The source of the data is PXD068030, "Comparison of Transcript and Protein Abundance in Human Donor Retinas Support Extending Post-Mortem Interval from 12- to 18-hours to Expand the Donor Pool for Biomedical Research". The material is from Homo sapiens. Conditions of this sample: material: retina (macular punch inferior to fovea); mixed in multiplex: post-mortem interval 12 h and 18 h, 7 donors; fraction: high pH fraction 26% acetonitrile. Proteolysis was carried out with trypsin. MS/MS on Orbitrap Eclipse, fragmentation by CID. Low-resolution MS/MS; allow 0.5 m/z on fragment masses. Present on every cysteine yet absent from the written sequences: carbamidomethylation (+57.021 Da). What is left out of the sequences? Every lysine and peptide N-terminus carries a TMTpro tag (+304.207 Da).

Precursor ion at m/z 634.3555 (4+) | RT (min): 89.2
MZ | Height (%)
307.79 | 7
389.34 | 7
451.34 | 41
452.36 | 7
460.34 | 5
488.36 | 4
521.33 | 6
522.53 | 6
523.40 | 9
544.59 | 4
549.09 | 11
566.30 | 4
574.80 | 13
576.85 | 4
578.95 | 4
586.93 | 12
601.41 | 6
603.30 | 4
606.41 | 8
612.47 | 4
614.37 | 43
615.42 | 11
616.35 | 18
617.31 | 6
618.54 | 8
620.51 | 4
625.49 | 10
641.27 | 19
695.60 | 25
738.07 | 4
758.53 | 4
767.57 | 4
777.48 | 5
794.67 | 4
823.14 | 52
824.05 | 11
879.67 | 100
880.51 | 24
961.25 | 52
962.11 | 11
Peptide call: VQLEELRDDLELYYK
Probability correct: 99%
Mods: only the fixed ones | Calculated monoisotopic mass: 2533.3925 Da | Explained intensity: 59% | Backbone bonds with an ion: 6 of 14 | Protein's organism: Homo sapiens | Precursor neutral mass: 2533.393 Da | Order taken from the database: V1-R7, D8-L10
Interpreted peaks: y2++ = 307.79, y3++ = 389.34, y1+ = 451.34, y1+ 13C = 452.36, b7++ = 586.93, y2+ = 614.37, y2+ 13C = 615.42, b10++ = 758.53, y3+ = 777.48, b11++ = 823.14, b12++ = 879.67, b13++ = 961.25